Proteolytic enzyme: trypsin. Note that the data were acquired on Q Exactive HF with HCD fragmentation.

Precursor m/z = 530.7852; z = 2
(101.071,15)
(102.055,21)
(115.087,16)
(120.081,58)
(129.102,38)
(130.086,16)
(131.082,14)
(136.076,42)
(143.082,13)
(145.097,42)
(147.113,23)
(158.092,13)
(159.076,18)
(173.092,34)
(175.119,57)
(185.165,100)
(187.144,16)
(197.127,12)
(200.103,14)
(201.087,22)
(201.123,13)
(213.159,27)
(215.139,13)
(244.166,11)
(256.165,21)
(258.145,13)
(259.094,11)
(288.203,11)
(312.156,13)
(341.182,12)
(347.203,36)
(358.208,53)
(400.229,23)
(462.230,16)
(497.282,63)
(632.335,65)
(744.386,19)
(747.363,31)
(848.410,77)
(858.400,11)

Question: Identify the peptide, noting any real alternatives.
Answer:
- VLTDGLDTAR (99%)

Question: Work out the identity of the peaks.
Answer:
185.165,a2
848.410,y8
632.335,y6
175.119,y1
347.203,y3
747.363,y7
213.159,b2
462.230,y4
158.092,y1-NH3